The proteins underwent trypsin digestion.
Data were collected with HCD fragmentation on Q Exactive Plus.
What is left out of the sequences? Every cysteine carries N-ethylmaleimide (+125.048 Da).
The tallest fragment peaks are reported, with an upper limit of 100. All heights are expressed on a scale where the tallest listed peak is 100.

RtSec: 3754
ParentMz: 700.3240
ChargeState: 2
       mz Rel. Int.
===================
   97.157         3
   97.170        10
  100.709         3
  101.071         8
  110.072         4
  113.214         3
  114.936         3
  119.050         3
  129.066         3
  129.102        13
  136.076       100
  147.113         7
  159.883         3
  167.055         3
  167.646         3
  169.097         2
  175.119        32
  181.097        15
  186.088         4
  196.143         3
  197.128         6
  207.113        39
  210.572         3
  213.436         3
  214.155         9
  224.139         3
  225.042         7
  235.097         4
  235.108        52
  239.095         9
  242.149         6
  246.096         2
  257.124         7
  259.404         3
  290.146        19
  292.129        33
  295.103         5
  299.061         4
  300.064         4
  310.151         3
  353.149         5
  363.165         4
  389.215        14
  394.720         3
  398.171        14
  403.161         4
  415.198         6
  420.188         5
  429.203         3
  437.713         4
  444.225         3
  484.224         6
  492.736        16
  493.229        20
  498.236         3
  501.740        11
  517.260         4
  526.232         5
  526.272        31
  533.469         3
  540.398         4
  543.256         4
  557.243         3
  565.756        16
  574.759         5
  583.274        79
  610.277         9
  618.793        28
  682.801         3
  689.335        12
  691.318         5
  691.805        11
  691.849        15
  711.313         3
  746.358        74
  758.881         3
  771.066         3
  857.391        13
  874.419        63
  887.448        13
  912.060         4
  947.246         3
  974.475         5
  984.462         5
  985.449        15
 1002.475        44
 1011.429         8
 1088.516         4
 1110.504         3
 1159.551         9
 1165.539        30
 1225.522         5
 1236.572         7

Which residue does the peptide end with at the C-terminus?
R (arginine).

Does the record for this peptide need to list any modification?
No, none to report.

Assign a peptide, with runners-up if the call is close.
{"YAYQQGYHVDR": "confident"}

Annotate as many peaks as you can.
101.071	imm. Q
110.072	imm. H
136.076	imm. Y
175.119	y1+
186.088	int(QG)
207.113	a2+
235.108	b2+
257.124	int(QQ)
290.146	y2+
292.129	int(YQ)
363.165	int(AYQ)
389.215	y3+
398.171	b3+
420.188	int(YQQ)
429.203	y7-NH3++
437.713	y7++
492.736	y8-H2O++
493.229	y8-NH3++
498.236	a4+
501.740	y8++
526.232	b4+
526.272	y4+
574.759	y9-NH3++
583.274	y9++
610.277	y10-NH3++
618.793	y10++
689.335	y5+
691.318	precursor-H2O++
691.805	precursor-NH3++
711.313	b6+
746.358	y6+
857.391	y7-NH3+
874.419	y7+
984.462	y8-H2O+
985.449	y8-NH3+
1002.475	y8+
1011.429	b8+
1110.504	b9+
1165.539	y9+
1225.522	b10+
1236.572	y10+

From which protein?
Isoleucine--tRNA ligase, cytoplasmic (IleRS, Q8MSW0), residues 79 to 89.

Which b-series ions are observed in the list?
b2, b3, b4, b6, b8, b9 and b10.

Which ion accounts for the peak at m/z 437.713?
m/z 437.713, ion y7++, the last 7 residues (QGYHVDR), charge 2+.